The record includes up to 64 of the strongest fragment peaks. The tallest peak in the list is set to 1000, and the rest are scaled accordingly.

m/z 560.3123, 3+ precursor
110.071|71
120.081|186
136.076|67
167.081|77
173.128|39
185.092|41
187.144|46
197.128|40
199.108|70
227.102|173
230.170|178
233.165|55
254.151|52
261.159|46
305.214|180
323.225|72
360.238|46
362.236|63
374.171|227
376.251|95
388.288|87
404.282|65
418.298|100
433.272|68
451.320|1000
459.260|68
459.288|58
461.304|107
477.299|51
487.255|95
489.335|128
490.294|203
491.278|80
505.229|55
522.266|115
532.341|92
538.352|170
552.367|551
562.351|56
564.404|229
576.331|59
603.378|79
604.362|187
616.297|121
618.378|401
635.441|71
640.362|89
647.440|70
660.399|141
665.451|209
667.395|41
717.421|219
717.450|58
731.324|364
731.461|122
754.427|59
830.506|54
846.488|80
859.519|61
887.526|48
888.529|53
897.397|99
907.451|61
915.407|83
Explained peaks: 120.081 is imm F, 167.081 is internal PS-H2O, 185.092 is internal PS, 199.108 is a(2), 227.102 is b(2), 233.165 is internal FL-CO, 261.159 is internal FL, 305.214 is intact tag, 374.171 is b(3), 451.320 is y(1), 459.260 is a(4), 487.255 is b(4), 505.229 is internal FLED, 552.367 is y(2), 616.297 is b(5), 647.440 is y(3)-H2O, 665.451 is y(3), 731.324 is b(6), 897.397 is b(8)-H2O, 915.407 is b(8)
Possible sequences:
- PEFLEDPSVLTK[TMTpro] (prob. 99%)
Chemical formula: C71[13C]7H124N14[15N]2O24
Calculated mass: 1677.9150 Da
Explained intensity: 47%
Bonds covered: 9 of 11
Protein match: Lamina-associated polypeptide 2, isoforms alpha/zeta (Tmpo, Q61033)
Location: 2-13
Protein's organism: Mus musculus
Neutral mass: 1677.915 Da

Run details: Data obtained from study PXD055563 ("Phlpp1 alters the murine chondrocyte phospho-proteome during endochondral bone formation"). Source organism: Mus musculus. Experimental condition: material: chondrocytes; extract: total protein (unenriched); fraction: 06. Proteins were digested with trypsin. Mass spectrometer: Orbitrap Fusion Lumos.